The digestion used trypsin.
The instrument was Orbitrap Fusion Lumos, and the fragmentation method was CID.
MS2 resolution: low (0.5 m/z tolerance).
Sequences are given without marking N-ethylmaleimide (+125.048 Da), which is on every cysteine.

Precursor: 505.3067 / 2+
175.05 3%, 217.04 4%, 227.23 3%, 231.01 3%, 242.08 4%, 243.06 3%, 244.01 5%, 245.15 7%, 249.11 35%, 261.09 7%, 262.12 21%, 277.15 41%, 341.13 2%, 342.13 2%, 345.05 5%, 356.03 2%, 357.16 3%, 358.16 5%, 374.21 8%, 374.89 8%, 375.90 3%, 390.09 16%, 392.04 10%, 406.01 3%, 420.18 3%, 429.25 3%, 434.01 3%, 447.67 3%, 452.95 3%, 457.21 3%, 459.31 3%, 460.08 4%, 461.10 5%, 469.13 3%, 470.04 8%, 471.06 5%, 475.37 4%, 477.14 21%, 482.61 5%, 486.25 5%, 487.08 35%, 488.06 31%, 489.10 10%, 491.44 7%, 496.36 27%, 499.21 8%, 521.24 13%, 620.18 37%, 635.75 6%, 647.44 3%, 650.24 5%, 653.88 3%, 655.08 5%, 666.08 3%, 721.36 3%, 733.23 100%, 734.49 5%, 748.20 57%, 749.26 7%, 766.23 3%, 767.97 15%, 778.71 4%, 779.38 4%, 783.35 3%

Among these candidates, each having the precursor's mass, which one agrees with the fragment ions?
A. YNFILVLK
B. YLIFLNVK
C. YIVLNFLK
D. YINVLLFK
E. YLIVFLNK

Answer: E
Matched ions (b and y): 0 for A, 5 for B, 6 for C, 3 for D and 9 for E.

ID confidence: 0.99
Ion assignments: {"y2-NH3": 244.01, "a2": 249.11, "b2": 277.15, "y3": 374.21, "b3": 390.09, "parent-H2O^2+": 496.36, "y4": 521.24, "y5": 620.18, "y6": 733.23}